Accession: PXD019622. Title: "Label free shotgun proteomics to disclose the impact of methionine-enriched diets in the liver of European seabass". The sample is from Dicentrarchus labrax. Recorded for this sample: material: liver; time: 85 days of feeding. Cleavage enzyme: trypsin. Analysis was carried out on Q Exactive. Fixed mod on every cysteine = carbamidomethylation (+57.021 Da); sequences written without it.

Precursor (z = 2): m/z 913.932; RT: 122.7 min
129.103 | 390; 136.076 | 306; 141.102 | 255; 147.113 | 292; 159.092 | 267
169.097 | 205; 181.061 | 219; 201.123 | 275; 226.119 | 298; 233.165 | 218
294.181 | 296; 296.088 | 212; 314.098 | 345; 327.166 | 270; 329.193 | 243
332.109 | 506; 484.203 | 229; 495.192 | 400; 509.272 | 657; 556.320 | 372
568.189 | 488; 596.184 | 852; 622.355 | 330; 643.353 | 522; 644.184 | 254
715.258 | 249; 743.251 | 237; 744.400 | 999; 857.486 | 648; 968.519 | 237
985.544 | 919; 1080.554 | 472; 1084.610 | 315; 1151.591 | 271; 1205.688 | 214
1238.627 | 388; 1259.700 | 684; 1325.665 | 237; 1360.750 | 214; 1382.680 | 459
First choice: ESDLGSSATDELLSQFK
ID confidence: 90%
Calculated monoisotopic mass: 1825.8582 Da; Cleavages seen: 10 of 16; Protein match: Chromodomain helicase DNA binding protein 2 (chd2, A0A8C4ERQ8); Residues: 1053-1069; Order not shown by the fragments: E1-D3, T9-L12, S14-Q15
Ions assigned: y1 147.113 | y2 294.181 | y4 509.272 | y5 622.355 | y9 1080.554 | y10 1151.591 | y11 1238.627 | y12 1325.665 | y13 1382.680 | b3 332.109 | y1-H2O 129.103 | b3-H2O 314.098 | b5-H2O 484.203